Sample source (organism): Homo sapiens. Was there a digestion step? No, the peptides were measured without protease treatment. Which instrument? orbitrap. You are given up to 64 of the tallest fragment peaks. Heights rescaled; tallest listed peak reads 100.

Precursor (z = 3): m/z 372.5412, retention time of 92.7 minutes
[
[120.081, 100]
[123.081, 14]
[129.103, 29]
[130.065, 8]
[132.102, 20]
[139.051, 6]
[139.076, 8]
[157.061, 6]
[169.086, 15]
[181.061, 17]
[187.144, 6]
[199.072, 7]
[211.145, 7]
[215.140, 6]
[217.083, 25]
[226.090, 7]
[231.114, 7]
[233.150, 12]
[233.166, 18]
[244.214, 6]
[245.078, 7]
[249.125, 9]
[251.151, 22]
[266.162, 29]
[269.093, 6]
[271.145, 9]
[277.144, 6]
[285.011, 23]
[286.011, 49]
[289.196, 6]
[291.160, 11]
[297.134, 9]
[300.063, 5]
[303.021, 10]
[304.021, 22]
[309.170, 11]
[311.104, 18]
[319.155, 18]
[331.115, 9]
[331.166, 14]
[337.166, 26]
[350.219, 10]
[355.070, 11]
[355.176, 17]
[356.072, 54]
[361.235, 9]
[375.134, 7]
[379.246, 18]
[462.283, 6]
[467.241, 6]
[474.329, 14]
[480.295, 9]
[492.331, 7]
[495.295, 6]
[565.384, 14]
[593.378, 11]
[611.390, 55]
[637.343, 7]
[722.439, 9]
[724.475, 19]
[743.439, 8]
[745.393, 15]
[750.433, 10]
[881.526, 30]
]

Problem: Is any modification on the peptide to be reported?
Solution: None.

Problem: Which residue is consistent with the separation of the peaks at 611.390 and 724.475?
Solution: Subtraction gives 113.085, which matches the residue mass of leucine or isoleucine (L/I) (113.084).

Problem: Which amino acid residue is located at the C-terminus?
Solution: Leucine or isoleucine [L/I].

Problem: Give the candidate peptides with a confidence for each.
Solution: DEFIHKITL 0.99

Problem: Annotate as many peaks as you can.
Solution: [(120.081, "immonium F"), (132.102, "y1"), (215.140, "y2-H2O"), (217.083, "a2"), (233.150, "y2"), (245.078, "b2"), (379.246, "internal IHK"), (474.329, "y4"), (480.295, "internal HKIT"), (492.331, "internal IHKI"), (593.378, "y5-H2O"), (611.390, "y5"), (724.475, "y6")]

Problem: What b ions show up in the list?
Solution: b2.

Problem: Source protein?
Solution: Calmodulin-like protein 4 (CALML4, Q96GE6), residues 183 to 191.

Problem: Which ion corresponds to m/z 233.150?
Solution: mz=233.150; ion=y2; description=the last 2 residues (TL), charge 1+

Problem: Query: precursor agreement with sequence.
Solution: Calc. m/z 372.5414, error -0.4 ppm.